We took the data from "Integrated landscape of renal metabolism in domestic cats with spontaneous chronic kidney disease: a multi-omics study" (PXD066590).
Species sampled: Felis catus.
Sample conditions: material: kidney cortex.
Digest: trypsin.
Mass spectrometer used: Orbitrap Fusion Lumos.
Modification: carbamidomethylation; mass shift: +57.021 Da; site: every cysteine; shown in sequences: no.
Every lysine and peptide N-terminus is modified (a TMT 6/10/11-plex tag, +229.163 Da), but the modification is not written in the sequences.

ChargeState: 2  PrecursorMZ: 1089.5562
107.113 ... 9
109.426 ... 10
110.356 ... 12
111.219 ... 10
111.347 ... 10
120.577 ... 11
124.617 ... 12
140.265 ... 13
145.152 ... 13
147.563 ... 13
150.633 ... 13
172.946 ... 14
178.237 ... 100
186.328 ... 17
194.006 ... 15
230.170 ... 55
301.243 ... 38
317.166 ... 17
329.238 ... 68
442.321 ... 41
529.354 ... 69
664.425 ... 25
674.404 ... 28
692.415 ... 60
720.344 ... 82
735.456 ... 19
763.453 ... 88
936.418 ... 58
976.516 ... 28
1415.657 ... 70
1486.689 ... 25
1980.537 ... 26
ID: VLSYAPGPLDTDMQQSAR
Confidence: probable
Next best: none
Formula: C91[13C]4H153N24[15N]O31S | Theoretical neutral mass: 2177.0990 Da | Source protein: Sepiapterin reductase (SPR, A0ABI7XKL8) | Protein's organism: Felis catus | Measured neutral mass: 2177.098 Da | Order not fixed by the main ion series: P6-D10, T11-D12, M13-R18
Ions assigned:
mz,ion
720.344,y6
936.418,y8 +TD
1415.657,y13
1486.689,y14 +A
329.238,b1 +V
442.321,b2 +L
529.354,b3 +S
692.415,b4 +Y
763.453,b5 +A
674.404,b4-H2O
301.243,a1
664.425,a4
735.456,a5
230.170,tag ion